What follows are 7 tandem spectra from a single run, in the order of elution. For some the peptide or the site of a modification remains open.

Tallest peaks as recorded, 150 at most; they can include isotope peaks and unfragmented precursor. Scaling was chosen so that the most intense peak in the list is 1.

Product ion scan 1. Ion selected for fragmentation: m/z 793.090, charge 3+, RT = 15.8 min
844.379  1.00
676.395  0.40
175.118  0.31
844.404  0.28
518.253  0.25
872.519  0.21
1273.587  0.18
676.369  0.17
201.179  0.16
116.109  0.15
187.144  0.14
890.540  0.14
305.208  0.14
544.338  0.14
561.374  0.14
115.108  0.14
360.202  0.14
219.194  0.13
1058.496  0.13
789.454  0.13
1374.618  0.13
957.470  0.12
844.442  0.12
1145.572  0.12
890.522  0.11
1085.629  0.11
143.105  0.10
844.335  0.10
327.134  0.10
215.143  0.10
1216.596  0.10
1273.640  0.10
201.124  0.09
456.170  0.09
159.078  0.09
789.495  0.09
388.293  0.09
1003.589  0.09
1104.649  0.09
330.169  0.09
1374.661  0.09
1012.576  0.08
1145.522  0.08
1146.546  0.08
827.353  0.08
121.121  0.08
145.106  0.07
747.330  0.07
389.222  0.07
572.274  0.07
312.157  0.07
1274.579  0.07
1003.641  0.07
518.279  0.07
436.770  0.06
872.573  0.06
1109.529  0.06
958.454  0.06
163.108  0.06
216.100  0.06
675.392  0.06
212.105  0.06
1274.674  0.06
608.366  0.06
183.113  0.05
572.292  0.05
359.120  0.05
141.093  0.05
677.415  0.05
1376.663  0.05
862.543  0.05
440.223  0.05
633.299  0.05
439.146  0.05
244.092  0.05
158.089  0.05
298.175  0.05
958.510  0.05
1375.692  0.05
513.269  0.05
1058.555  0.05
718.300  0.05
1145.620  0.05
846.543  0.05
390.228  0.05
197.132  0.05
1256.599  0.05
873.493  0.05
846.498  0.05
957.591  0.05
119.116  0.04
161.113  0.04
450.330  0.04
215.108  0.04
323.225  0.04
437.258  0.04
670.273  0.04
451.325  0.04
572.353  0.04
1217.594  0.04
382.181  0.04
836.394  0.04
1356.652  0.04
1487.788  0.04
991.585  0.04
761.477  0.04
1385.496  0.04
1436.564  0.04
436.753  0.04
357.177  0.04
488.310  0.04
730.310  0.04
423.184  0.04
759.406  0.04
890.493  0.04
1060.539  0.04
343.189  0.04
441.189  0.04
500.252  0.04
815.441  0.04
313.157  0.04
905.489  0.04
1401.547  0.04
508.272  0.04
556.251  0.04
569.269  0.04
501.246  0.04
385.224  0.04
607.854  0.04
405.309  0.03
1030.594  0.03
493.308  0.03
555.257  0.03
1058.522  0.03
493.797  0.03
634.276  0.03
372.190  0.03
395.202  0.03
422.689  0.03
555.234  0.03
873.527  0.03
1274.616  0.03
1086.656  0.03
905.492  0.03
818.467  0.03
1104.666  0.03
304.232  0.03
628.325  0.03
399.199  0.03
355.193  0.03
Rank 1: K(+304.21)QDITITGASTLPNDEVDR
Match confidence: 80%
Other candidates: (+304.21)-KQDITITGASTLPNDEVDR [15%]
Positional isomers that this scan does not fully resolve.
Measured neutral mass: 2376.248 Da
Annotation, taking the likeliest candidate: tag reporter (115.11); tag reporter (116.11); tag reporter (119.12); tag reporter (121.12); y1-NH3 (158.09); y1 (175.12); internal GAS (216.10); internal QDI (357.18); internal NDE (359.12); y3-NH3 (372.19); a1 (405.31); y7²⁺ (422.69); b5-H2O²⁺ (436.77); b5-NH3²⁺ (437.26); internal PNDE (456.17); b6-H2O²⁺ (493.31); b6-NH3²⁺ (493.80); y4-H2O (500.25); y4 (518.25); b2-NH3 (544.34); b2 (561.37); b9-H2O²⁺ (607.85); b3 (676.40); y6-NH3 (730.31); y6 (747.33); y7-NH3 (827.35); y7 (844.38); b5-H2O (872.52); b5-NH3 (873.49); b5-H2O+i (873.53); b5 (890.52); y8 (957.47); b6 (1003.59); y9 (1058.50); b7-H2O (1086.66); b7 (1104.65); y10 (1145.52); y11 (1216.60); y11+i (1217.59); y12-NH3 (1256.60); y12 (1273.59); y12+i (1274.58); y13-H2O (1356.65); y13 (1374.66)

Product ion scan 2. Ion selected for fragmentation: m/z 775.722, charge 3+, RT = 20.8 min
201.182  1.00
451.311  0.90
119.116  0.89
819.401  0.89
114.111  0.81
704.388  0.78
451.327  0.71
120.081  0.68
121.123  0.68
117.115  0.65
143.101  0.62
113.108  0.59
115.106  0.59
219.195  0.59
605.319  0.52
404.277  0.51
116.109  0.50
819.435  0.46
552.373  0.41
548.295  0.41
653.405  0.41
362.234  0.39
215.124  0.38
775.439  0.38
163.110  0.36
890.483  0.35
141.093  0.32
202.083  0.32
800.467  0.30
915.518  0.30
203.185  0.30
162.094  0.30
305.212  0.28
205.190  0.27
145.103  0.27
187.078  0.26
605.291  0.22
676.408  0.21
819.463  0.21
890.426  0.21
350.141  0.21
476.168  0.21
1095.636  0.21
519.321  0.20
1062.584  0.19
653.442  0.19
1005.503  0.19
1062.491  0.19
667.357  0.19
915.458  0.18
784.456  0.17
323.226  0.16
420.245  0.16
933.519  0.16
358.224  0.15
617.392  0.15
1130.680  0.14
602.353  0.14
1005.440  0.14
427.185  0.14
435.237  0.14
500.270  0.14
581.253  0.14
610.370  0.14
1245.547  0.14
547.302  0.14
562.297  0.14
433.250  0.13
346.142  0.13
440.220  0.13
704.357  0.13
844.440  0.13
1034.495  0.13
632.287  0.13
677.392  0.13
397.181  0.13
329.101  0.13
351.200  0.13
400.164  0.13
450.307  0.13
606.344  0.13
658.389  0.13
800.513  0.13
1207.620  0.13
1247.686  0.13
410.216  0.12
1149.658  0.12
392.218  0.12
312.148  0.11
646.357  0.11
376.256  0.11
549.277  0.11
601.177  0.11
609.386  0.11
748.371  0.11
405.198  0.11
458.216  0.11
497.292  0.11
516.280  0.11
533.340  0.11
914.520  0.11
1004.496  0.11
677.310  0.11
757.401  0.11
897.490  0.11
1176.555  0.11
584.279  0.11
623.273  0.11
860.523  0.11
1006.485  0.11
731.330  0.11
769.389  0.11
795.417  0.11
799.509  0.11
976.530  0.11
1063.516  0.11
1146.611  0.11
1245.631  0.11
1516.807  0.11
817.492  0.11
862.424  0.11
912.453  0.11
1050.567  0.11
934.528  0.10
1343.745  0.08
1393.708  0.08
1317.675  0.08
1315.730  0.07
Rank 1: (+304.21)-GADGVDAN(+0.98)GNSFDFTTK(+304.21)
Match confidence: 60%
Other candidates: (+304.21)-GADGVDANGN(+0.98)SFDFTTK(+304.21) [25%]; (+304.21)-GADGVDANGNSFDFTTK(+304.21) at M+1 [5%]
The 1 Da shift has two readings: isotope or deamidation.
Measured neutral mass: 2324.144 Da
Annotation, taking the likeliest candidate: tag reporter (113.11); tag reporter (114.11); tag reporter (115.11); tag reporter (116.11); tag reporter (117.12); tag reporter (119.12); intact tag (305.21); b1 (362.23); y1 (451.31); b3 (548.30); y2 (552.37); b4 (605.32); y3 (653.41); b5 (704.39); y4 (800.47); b6 (819.40); y5-H2O (897.49); y5 (915.52); b9 (1062.49); y6 (1062.58); b10 (1176.56); b11-H2O (1245.55); y8-H2O (1245.63)

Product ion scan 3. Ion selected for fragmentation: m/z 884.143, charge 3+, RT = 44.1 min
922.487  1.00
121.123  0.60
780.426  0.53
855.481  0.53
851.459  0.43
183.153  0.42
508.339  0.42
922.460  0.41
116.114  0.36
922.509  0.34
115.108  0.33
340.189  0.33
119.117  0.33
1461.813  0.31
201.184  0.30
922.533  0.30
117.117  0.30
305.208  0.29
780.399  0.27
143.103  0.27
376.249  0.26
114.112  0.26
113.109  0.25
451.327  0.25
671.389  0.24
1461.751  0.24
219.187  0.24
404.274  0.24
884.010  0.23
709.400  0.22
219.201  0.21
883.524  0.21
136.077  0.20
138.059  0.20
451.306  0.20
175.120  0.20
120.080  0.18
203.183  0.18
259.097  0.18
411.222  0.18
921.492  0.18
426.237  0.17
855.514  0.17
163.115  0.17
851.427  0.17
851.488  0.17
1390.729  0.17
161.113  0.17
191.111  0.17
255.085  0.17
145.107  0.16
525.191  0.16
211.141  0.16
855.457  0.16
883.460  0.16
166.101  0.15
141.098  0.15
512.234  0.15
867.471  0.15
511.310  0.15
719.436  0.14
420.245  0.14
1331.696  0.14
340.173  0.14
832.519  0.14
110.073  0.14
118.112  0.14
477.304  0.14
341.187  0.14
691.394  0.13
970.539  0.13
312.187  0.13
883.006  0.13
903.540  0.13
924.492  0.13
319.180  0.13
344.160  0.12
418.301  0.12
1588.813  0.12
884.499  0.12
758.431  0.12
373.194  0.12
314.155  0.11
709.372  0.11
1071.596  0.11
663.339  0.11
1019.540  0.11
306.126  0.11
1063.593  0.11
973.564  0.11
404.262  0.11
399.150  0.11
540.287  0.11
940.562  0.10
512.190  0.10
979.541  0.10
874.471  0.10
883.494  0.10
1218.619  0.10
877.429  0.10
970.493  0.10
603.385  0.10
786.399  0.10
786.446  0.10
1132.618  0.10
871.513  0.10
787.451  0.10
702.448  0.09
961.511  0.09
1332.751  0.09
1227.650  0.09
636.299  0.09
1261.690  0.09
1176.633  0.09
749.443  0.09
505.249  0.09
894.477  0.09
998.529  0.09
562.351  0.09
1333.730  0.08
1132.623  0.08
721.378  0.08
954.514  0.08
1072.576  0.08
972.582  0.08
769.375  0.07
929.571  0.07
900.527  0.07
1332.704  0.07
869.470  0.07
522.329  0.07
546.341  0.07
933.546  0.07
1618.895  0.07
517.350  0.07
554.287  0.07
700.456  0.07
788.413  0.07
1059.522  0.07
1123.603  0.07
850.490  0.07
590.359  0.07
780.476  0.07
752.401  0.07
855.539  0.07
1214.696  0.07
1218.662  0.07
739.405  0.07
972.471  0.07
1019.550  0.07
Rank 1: (+304.21)-VSSMAAAPIEAVFTDPSYGK(+304.21) at M+1
Match confidence: 99%
Share of listed intensity explained: 29%; Bonds covered: 15 of 19; Measured neutral mass: 2649.407 Da (M+1 peak)
Annotation: tag reporter (113.11); tag reporter (114.11); tag reporter (115.11); tag reporter (116.11); tag reporter (117.12); tag reporter (118.11); tag reporter (119.12); imm(Y) (136.08); intact tag (305.21); b1 (404.27); internal APIE (411.22); y1 (451.33); y2 (508.34); y3 (671.39); b4 (709.37); y4 (758.43); b5 (780.43); b6 (851.46); y13-H2O²⁺ (855.46); y5 (855.48); b7 (922.49); y6 (970.49); b8 (1019.54); b9 (1132.62); y8 (1218.62); b10 (1261.69)

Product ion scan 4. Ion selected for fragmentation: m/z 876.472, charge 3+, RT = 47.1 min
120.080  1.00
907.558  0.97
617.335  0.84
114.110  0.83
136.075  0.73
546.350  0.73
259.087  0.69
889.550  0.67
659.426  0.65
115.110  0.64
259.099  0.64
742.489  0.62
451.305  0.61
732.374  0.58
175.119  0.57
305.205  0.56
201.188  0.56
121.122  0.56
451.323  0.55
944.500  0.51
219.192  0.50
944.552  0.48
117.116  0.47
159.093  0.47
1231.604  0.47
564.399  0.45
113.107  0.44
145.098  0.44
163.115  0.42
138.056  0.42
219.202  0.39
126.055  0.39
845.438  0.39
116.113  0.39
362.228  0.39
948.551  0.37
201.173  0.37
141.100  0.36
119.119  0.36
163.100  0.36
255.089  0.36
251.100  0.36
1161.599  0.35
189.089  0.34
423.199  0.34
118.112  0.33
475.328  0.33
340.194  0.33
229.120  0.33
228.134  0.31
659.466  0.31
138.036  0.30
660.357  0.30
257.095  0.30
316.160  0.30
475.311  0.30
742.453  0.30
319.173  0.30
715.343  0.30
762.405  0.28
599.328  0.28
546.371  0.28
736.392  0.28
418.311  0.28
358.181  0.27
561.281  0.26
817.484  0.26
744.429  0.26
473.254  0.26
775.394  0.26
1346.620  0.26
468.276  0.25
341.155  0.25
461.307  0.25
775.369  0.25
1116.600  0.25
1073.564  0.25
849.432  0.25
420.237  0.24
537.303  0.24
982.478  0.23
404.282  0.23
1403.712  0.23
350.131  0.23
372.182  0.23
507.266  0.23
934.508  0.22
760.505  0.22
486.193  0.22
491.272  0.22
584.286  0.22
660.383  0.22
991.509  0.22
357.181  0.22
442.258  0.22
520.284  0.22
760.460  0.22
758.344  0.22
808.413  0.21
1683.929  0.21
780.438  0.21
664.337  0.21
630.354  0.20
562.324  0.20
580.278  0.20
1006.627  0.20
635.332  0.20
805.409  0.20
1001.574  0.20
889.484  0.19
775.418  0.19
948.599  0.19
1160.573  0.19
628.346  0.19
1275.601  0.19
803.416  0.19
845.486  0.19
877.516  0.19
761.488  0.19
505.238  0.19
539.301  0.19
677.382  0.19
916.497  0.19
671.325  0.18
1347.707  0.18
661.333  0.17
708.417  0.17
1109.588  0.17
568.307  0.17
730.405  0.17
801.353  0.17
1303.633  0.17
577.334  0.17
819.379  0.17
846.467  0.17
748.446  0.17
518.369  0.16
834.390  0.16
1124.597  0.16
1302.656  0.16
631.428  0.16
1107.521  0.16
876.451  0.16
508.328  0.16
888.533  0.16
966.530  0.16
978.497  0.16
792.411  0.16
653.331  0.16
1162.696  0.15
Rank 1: (+304.21)-GLAITFVSSTADSEVLN(+0.98)QVQSR
Match confidence: 98%
Share of listed intensity explained: 28%; Bonds covered: 14 of 21; Measured neutral mass: 2626.394 Da
Annotation: tag reporter (113.11); tag reporter (114.11); tag reporter (115.11); tag reporter (116.11); tag reporter (117.12); tag reporter (118.11); tag reporter (119.12); tag reporter (121.12); y1 (175.12); b1 (362.23); b2 (475.31); a3 (518.37); b3 (546.35); y5-H2O (599.33); y5 (617.34); b4 (659.43); y6-NH3 (715.34); y6 (732.37); b5-H2O (742.49); y7 (845.44); b6-H2O (889.55); b6 (907.56); y8 (944.50); b7 (1006.63); y9 (1073.56); y10 (1160.57); b9-H2O (1162.70); y11 (1275.60)

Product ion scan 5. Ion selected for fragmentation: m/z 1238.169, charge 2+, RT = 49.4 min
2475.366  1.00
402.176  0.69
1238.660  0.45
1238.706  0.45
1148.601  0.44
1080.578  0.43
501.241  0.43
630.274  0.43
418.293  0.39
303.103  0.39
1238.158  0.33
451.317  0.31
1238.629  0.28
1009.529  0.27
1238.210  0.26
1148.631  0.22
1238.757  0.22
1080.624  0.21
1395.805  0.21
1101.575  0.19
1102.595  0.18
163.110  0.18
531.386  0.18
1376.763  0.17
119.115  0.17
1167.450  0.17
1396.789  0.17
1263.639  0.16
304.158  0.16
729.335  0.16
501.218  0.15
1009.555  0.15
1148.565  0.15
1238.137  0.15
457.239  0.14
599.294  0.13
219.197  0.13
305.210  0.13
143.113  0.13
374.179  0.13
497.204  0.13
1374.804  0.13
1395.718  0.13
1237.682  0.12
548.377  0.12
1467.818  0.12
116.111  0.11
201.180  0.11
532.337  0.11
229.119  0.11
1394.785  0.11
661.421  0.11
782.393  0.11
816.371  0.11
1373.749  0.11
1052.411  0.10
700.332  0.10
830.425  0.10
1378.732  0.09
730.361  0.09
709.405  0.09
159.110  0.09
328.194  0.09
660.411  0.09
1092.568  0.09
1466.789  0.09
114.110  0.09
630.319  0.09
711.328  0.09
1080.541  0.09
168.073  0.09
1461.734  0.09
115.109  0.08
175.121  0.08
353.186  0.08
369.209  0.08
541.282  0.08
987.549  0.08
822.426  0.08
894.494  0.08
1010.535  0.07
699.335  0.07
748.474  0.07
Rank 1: (+304.21)-ILESFDAPPVPNFEYK(+304.21) at M+1
Match confidence: 55%
Other candidates: (+304.21)-ILESFDAPPVPN(+0.98)FEYK(+304.21) [15%]
The 1 Da shift has two readings: isotope or deamidation.
Measured neutral mass: 2474.323 Da (M+1 peak)
Annotation, taking the likeliest candidate: tag reporter (114.11); tag reporter (115.11); tag reporter (116.11); tag reporter (119.12); intact tag (305.21); b1 (418.29); y1 (451.32); b2 (531.39); b3 (660.41); y11-NH3²⁺ (782.39); b6 (1009.56); b7 (1080.58); y6 (1101.58); b10 (1373.75); y9-H2O (1376.76); y9 (1394.79)

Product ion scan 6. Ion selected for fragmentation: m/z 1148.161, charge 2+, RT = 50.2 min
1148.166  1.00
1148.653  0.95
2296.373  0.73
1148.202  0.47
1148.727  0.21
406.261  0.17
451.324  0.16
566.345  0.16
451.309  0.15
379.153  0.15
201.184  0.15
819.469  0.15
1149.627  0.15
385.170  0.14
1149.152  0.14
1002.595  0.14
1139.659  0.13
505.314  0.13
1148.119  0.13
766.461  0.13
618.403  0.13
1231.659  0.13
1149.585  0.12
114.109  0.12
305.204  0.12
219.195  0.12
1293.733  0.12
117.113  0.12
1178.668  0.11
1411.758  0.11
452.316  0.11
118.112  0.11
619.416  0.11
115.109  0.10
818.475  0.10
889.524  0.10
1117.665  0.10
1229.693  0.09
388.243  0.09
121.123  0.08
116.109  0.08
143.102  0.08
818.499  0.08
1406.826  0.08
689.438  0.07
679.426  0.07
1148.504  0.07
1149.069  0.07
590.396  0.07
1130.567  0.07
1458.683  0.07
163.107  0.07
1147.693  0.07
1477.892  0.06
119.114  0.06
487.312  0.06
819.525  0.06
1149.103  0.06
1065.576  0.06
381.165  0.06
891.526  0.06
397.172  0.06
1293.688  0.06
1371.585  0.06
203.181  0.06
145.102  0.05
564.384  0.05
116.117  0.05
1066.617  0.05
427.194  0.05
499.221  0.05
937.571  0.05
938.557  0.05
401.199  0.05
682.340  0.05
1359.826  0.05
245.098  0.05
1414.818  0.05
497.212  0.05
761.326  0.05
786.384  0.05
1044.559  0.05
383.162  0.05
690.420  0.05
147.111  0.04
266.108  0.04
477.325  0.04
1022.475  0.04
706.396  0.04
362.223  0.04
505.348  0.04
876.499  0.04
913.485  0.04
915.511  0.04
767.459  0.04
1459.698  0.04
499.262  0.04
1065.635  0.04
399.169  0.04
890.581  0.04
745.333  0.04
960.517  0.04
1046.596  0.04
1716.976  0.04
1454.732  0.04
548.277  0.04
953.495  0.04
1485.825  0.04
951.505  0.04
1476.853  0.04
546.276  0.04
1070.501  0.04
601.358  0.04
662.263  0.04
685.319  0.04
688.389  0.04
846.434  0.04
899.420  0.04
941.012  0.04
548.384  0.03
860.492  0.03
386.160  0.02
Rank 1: (+304.21)-TVLAEAINIEGLSLDK(+304.21) at M+1
Match confidence: 85%
Other candidates: (+304.21)-TVLAEAIN(+0.98)IEGLSLDK(+304.21) [15%]
The 1 Da shift has two readings: isotope or deamidation.
Share of listed intensity explained: 19%; Bonds covered: 11 of 15; Measured neutral mass: 2294.307 Da (M+1 peak)
Annotation, taking the likeliest candidate: tag reporter (114.11); tag reporter (115.11); tag reporter (116.11); tag reporter (116.12); tag reporter (117.11); tag reporter (118.11); tag reporter (119.11); tag reporter (121.12); b1 (406.26); y1 (451.32); a2 (477.33); b2-H2O (487.31); y2 (566.35); b3 (618.40); y3 (679.43); b4 (689.44); y4 (766.46); y4+i (767.46); b5 (818.50); b6 (889.52); b7 (1002.60); y8 (1178.67); y11 (1476.85)

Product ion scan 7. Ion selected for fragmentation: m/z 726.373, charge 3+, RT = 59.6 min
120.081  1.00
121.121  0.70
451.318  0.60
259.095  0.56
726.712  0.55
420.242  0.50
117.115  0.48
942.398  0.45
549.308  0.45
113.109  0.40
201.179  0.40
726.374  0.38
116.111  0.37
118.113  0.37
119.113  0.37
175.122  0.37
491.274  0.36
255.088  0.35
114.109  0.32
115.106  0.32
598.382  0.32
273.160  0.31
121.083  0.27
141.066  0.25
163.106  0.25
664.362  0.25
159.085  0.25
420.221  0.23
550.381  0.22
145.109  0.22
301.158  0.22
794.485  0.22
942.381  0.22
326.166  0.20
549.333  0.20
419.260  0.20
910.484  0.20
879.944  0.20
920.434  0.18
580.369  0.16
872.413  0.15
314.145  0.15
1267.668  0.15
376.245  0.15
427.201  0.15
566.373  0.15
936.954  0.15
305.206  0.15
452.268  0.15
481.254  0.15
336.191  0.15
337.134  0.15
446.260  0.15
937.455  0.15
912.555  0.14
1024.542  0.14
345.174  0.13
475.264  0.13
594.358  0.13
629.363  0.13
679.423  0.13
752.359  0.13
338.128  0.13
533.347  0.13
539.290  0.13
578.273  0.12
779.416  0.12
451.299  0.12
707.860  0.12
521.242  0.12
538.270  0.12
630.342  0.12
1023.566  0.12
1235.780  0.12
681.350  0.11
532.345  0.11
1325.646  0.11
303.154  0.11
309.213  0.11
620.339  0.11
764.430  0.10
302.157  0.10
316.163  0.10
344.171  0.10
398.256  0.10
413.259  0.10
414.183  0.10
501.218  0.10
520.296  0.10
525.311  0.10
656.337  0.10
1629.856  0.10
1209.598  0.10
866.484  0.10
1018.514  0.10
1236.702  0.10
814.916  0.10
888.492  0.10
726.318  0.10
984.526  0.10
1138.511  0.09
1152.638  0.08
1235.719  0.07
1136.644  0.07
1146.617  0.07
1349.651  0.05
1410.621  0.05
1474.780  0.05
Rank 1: (+304.21)-DAEGQDVLLFVDNIFR, carrying a sodium ion in place of a proton (+21.982 Da) at an undetermined site
Match confidence: 90%
Measured neutral mass: 2176.097 Da
Annotation: tag reporter (113.11); tag reporter (114.11); tag reporter (115.11); tag reporter (116.11); tag reporter (117.12); tag reporter (118.11); tag reporter (119.11); tag reporter (121.12); y1 (175.12); b1 (420.24); b2 (491.27); y4 (549.31); y13²⁺ (779.42); y7 (910.48); b6 (942.40); y8 (1023.57); y9 (1136.64); y10 (1235.72); b9 (1267.67)

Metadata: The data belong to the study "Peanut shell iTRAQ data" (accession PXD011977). Species sampled: Arachis hypogaea. Proteolytic enzyme: trypsin. The peptides were measured on TripleTOF 5600.